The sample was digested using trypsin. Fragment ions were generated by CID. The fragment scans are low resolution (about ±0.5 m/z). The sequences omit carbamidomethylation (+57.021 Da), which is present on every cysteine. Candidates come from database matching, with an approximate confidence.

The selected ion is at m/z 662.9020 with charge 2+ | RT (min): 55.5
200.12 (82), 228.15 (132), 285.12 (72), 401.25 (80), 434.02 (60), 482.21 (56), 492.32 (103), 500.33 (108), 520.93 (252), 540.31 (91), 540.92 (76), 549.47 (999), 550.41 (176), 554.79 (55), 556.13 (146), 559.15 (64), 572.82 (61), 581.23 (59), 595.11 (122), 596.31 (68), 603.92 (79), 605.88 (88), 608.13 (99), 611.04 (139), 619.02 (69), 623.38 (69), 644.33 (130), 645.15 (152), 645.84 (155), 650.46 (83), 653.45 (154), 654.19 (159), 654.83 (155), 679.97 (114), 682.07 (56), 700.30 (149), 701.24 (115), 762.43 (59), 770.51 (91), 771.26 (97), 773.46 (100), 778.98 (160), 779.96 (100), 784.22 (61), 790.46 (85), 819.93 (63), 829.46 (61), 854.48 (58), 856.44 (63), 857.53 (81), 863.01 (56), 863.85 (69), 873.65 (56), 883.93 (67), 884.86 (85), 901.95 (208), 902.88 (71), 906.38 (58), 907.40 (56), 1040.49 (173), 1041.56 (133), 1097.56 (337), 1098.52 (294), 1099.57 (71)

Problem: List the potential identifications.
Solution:
- NIGPSGVTVVIIR | 99%

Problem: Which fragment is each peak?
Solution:
- a2, 200.12
- b2, 228.15
- b3, 285.12
- y3, 401.25
- y4-18, 482.21
- y4, 500.33
- y10^2+, 520.93
- y11^2+, 549.47
- y5-18, 581.23
- y12^2+, 605.88
- b7-17, 608.13
- y6, 700.30
- y8, 856.44
- b10-18, 906.38
- y10, 1040.49
- y10 13C, 1041.56
- y11, 1097.56
- y11 13C, 1098.52

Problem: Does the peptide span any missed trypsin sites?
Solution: None.

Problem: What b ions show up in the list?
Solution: b2 and b3.